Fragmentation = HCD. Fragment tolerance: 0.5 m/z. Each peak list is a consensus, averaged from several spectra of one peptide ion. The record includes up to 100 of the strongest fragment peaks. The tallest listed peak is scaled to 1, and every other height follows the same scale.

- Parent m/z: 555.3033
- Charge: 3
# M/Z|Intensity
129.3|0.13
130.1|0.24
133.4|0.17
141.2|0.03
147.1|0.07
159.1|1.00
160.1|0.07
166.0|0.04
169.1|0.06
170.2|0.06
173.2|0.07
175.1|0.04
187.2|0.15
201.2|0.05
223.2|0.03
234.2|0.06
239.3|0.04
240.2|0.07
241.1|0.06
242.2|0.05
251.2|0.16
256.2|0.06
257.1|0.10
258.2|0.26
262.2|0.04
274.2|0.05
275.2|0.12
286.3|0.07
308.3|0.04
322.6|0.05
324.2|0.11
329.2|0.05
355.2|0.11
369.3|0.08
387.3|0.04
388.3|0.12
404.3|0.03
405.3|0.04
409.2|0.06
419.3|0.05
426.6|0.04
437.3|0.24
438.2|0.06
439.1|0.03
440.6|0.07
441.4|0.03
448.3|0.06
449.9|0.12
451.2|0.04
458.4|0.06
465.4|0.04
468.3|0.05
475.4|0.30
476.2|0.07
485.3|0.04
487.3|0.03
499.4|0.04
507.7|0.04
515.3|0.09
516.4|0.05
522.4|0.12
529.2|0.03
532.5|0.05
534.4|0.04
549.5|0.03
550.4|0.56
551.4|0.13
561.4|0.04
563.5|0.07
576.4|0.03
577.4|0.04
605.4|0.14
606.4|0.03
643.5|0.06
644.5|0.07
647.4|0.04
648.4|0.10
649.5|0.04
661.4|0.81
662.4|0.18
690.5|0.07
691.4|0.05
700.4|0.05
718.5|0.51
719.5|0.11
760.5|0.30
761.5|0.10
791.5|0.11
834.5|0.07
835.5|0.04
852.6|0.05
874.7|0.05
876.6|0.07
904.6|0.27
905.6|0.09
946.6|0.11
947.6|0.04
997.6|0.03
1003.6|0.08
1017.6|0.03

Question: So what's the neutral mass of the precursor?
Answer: The expression (m/z − 1.00728) × 3 evaluates to 1662.888 Da.

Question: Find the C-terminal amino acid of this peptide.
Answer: It is lysine (K).

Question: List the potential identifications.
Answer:
- LHGEIPAWVWSLQK | 99%

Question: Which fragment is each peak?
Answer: 129.3 y1-H2O or y2-H2O^2+, 130.1 y1-NH3, 147.1 y1, 159.1 W immonium, 223.2 a2, 251.2 b2, 257.1 y2-H2O, 258.2 y2-NH3, 275.2 y2, 308.3 b3, 324.2 b6^2+, 388.3 y3, 437.3 b4, 438.2 b4 isotope, 475.4 y4, 476.2 y4 isotope, 522.4 a5, 550.4 b5, 551.4 b5 isotope, 605.4 y10-H2O^2+, 647.4 b6, 661.4 y5, 662.4 y5 isotope, 718.5 b7, 719.5 b7 isotope, 760.5 y6, 761.5 y6 isotope, 904.6 b8, 905.6 b8 isotope, 946.6 y7, 947.6 y7 isotope, 1003.6 b9, 1017.6 y8

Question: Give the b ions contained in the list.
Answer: b2, b3, b4, b5, b6, b7, b8 and b9.